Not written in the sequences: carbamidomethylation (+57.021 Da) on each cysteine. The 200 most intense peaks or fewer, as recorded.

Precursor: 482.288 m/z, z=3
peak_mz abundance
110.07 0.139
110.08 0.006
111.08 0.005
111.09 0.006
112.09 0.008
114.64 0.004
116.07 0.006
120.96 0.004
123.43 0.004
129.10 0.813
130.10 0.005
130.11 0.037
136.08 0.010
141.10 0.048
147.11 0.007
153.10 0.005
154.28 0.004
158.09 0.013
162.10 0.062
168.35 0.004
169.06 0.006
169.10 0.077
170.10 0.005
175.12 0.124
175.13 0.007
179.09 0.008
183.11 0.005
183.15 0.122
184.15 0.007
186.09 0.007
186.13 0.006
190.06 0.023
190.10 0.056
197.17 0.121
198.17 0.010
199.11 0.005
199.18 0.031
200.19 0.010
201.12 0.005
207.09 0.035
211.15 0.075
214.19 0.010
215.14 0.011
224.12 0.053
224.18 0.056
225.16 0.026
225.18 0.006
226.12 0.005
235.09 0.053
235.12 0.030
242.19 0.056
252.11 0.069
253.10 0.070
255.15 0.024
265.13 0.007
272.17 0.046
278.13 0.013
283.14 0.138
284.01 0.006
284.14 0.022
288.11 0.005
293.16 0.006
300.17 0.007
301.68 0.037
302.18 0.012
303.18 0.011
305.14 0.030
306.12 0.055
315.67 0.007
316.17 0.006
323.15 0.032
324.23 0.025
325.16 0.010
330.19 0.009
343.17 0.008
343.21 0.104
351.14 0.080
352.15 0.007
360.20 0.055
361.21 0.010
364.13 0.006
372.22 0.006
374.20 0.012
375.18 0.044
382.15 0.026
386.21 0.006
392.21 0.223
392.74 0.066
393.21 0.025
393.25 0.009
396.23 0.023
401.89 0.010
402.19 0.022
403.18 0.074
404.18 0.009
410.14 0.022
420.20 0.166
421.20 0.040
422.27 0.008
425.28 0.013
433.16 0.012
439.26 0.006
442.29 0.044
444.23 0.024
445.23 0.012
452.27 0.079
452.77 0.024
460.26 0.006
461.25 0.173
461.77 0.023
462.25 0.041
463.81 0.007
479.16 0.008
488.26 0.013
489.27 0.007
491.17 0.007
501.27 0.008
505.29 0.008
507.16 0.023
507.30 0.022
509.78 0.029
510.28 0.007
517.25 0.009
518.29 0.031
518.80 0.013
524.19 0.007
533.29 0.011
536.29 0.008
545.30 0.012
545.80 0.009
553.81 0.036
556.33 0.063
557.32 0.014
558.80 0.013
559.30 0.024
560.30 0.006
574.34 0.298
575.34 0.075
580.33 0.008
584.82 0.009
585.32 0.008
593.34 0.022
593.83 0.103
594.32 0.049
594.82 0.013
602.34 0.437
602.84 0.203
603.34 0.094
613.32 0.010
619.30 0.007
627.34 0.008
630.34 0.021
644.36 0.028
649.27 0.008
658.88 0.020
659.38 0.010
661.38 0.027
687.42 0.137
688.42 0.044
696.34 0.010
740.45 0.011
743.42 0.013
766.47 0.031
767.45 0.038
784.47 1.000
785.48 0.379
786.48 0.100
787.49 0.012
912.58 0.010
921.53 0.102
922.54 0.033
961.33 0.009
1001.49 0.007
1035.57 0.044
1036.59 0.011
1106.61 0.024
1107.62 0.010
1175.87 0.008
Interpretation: KLPANHPLLTGQR
Chance of being right: 0.99
Modifications: none; Theoretical neutral mass: 1443.8310 Da; Backbone bonds with an ion: 11 of 12; From protein: V-type proton ATPase catalytic subunit A (ATP6V1A, P38606); Taxon: Homo sapiens; Measured neutral mass: 1443.842 Da; Residues the ladder does not order: G11-Q12
Peak assignments:
110.07,imm. H
111.08,imm. H isotope
112.09,imm. R-NH3
141.10,internal PA-CO
158.09,y1-NH3
169.10,internal PA
170.10,internal PA isotope
175.12,y1
183.15,internal LP-CO
184.15,internal LP-CO isotope
186.09,internal AN
211.15,internal LP
214.19,a2
215.14,internal LT
224.12,internal NH-CO
224.18,b2-H2O
225.16,b2-NH3
225.18,b2-H2O isotope
235.12,internal HP
242.19,b2
252.11,internal NH
283.14,internal PAN
284.14,internal PAN isotope
323.15,internal ANH
324.23,internal PLL
343.17,y3-NH3
360.20,y3
361.21,y3 isotope
392.74,y7++
393.25,b4-NH3
396.23,internal LPAN
401.89,y11+++
420.20,internal PANH
421.20,internal PANH isotope
425.28,internal PLLT
444.23,y4-NH3
445.23,y4-NH3 isotope
452.27,y8-H2O++
452.77,y8-H2O++ isotope
461.25,y4
462.25,internal NHPL
507.30,b5-NH3
509.78,y9-NH3++
510.28,y9-NH3++ isotope
517.25,internal PANHP
518.29,y9++
518.80,y9++ isotope
545.30,y10-NH3++
545.80,y10-NH3++ isotope
553.81,y10++
556.33,y5-H2O
574.34,y5
575.34,y5 isotope
593.34,y11-H2O++
593.83,y11-NH3++
594.32,y11-NH3++ isotope
594.82,y11-NH3++ 2nd isotope
602.34,y11++
602.84,y11++ isotope
603.34,y11++ 2nd isotope
630.34,internal PANHPL
644.36,b6-NH3
658.88,y12++
659.38,y12++ isotope
661.38,b6
687.42,y6
688.42,y6 isotope
766.47,y7-H2O
767.45,y7-NH3
784.47,y7
785.48,y7 isotope
786.48,y7 2nd isotope
787.49,y7 3rd isotope
921.53,y8
922.54,y8 isotope
1106.61,y10
1107.62,y10 isotope

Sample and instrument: The origin of the sample is Homo sapiens. These are HCD spectra.